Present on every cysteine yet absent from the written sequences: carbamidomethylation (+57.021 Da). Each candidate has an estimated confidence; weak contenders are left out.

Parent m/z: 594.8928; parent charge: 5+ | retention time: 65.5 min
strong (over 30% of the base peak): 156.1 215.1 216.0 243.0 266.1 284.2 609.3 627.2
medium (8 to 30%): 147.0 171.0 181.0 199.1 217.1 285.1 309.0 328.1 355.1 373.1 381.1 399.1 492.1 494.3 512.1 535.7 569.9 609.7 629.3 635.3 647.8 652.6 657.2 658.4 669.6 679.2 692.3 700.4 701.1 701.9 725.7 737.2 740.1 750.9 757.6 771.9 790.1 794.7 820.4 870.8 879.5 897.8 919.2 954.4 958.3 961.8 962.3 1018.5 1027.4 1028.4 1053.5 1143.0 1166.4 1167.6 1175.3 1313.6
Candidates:
#1 IESQEN[Deamidated]SKLSQEFHSLEDKLDLDHK, about even
#2 IESQ[Deamidated]ENSKLSQEFHSLEDKLDLDHK, less likely
#3 IESQENSKLSQ[Deamidated]EFHSLEDKLDLDHK, less likely
Positional isomers that this scan does not fully resolve.
Fragment matches, assuming the first: [(284.2, "y(2)"), (266.1, "y(2)-H2O"), (215.1, "a(2)"), (243.0, "b(2)"), (627.2, "y(5)"), (609.3, "y(5)-H2O"), (725.7, "y(12)++"), (147.0, "y(1)"), (512.1, "y(4)"), (381.1, "y(3)-H2O"), (399.1, "y(3)"), (1027.4, "y(17)++"), (492.1, "y(8)++")]

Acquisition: The digest was prepared with trypsin. Acquired with HCD fragmentation. MS2 resolution: low (0.5 m/z tolerance).